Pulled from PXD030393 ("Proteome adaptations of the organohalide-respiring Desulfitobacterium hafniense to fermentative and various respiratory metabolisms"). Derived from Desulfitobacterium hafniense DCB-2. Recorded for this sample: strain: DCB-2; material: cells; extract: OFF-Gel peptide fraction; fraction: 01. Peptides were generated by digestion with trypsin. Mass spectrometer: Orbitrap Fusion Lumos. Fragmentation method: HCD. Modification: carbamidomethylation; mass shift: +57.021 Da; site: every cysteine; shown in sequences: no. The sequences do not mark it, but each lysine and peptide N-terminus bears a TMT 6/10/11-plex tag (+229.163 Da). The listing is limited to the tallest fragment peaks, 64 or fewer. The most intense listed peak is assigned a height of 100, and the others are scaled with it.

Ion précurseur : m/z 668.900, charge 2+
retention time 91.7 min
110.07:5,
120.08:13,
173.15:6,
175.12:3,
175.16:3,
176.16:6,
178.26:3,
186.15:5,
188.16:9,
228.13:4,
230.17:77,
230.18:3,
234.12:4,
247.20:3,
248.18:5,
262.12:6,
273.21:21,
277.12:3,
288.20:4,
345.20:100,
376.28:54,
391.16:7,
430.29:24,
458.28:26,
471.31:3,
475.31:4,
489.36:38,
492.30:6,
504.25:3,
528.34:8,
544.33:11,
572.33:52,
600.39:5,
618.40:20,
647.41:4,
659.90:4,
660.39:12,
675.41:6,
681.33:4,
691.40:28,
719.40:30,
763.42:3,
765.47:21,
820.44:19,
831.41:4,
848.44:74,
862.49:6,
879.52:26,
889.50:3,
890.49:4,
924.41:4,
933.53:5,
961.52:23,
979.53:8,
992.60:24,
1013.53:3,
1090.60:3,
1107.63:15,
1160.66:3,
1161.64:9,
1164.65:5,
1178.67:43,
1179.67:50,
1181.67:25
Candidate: DINFEIK
How sure: 0.99
Alternatives: none found
Modifications: only the fixed ones | Calculated monoisotopic mass: 1335.7804 Da | Intensity explained: 71% | Backbone bonds with an ion: 6 of 6 | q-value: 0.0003 | Protein match: ABC transporter related (Dhaf_4465, B8FVR6) | Protein positions: 49-55 | Species: Desulfitobacterium hafniense | Observed mass: 1335.785 Da | Order taken from the database: none
Interpreted peaks: 120.08 [imm F], 228.13 [internal IN], 230.17 [whole tag], 234.12 [internal NF-CO], 262.12 [internal NF], 277.12 [internal FE], 345.20 [b(1)+], 376.28 [y(1)+], 391.16 [internal NFE], 430.29 [a(2)+], 458.28 [b(2)+], 489.36 [y(2)+], 504.25 [internal INFE], 544.33 [a(3)+], 572.33 [b(3)+], 600.39 [y(3)-H2O+], 618.40 [y(3)+], 659.90 [prec-H2O++], 660.39 [prec-NH3++], 691.40 [a(4)+], 719.40 [b(4)+], 765.47 [y(4)+], 820.44 [a(5)+], 831.41 [b(5)-NH3+], 848.44 [b(5)+], 862.49 [y(5)-NH3+], 879.52 [y(5)+], 933.53 [a(6)+], 961.52 [b(6)+], 992.60 [y(6)+]